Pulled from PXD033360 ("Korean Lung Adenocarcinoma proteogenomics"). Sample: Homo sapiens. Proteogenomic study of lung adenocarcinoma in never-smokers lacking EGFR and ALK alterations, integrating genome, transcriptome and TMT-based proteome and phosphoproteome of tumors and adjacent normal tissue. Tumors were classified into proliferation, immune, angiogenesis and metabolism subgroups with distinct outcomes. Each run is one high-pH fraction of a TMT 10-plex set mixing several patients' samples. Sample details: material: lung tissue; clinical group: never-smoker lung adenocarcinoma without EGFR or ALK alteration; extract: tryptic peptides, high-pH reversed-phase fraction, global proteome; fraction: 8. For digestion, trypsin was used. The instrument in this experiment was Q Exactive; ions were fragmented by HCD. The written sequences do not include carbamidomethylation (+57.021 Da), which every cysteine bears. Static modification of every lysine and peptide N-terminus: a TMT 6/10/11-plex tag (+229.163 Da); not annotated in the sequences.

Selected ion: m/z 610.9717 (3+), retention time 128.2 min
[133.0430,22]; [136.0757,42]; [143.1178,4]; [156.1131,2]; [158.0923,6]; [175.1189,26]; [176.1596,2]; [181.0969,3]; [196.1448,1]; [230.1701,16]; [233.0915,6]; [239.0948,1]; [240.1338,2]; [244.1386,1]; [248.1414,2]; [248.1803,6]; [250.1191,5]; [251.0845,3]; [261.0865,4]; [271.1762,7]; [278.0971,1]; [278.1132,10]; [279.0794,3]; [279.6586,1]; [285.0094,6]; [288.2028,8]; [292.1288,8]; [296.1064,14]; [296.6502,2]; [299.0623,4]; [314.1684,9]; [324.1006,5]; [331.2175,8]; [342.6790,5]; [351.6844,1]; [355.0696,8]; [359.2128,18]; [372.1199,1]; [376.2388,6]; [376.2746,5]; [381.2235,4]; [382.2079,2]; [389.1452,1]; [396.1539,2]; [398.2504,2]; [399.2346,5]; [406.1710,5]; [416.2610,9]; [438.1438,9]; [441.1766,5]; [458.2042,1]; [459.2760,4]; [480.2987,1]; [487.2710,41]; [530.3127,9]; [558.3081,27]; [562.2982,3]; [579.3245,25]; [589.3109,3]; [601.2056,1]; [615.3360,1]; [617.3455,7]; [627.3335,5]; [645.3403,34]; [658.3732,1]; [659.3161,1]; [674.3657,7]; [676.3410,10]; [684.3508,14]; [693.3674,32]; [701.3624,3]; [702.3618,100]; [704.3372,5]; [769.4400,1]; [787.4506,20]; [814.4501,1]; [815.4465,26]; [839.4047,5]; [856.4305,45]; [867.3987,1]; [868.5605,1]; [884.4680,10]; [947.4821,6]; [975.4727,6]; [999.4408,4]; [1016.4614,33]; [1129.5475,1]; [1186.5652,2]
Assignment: EQASGLCYNYQIR
Est. probability: 99%
Competing matches: none
Modifications: only the fixed ones | Elemental formula: C76[13C]4H124N21[15N]O25S | Calculated monoisotopic mass: 1829.8933 Da | Bond coverage: 12 of 12 | Measured neutral mass: 1829.893 Da | Order taken from the database: none
Fragment assignments: Imm-C(cam) (133.0430); Imm-Y (136.0757); y1-NH3+ (158.0923); y1+ (175.1189); tag ion (230.1701); int YN-CO (250.1191); y2-NH3+ (271.1762); int YN (278.1132); y2+ (288.2028); int YQ (292.1288); int CY-CO (296.1064); int CY (324.1006); a1+ (331.2175); b1+ (359.2128); y3-H2O+ (398.2504); y3-NH3+ (399.2346); int NYQ (406.1710); y3+ (416.2610); int CYN (438.1438); int YNY (441.1766); a2+ (459.2760); b2+ (487.2710); a3+ (530.3127); b3+ (558.3081); y4-NH3+ (562.2982); y4+ (579.3245); int CYNY (601.2056); a4+ (617.3455); b4-H2O+ (627.3335); b4+ (645.3403); a5+ (674.3657); y5-NH3+ (676.3410); b5-H2O+ (684.3508); y5+ (693.3674); b5+ (702.3618); a6+ (787.4506); b6+ (815.4465); y6-NH3+ (839.4047); y6+ (856.4305); a7+ (947.4821); b7+ (975.4727); y7-NH3+ (999.4408); y7+ (1016.4614); y8+ (1129.5475); y9+ (1186.5652)